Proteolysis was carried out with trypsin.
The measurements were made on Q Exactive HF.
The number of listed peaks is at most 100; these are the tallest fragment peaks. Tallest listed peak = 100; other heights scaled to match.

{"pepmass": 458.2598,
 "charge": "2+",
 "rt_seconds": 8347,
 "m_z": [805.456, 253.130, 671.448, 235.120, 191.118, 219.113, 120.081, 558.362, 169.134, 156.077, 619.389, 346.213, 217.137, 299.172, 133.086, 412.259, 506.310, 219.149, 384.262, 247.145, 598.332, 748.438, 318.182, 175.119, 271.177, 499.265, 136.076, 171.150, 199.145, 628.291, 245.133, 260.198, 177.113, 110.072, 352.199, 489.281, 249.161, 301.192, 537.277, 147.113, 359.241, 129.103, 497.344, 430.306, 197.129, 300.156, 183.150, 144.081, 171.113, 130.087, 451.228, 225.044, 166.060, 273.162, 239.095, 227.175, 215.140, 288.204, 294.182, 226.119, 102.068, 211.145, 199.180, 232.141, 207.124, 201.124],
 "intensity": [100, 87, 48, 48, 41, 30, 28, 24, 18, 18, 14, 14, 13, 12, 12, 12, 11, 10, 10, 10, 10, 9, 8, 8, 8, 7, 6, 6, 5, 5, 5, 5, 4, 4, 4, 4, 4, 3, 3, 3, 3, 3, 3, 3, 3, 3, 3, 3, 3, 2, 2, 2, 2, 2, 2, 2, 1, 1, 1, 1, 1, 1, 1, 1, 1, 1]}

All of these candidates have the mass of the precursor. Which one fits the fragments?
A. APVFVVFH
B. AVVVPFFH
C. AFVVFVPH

Select C (AFVVFVPH).

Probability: 0.99
Marked peaks: 253.130 -> y2, 235.120 -> y2-H2O, 191.118 -> a2, 219.113 -> b2, 120.081 -> F immonium, 156.077 -> y1, 346.213 -> int(FVV), 598.332 -> y5, 318.182 -> b3, 499.265 -> y4, 110.072 -> H immonium, 352.199 -> y3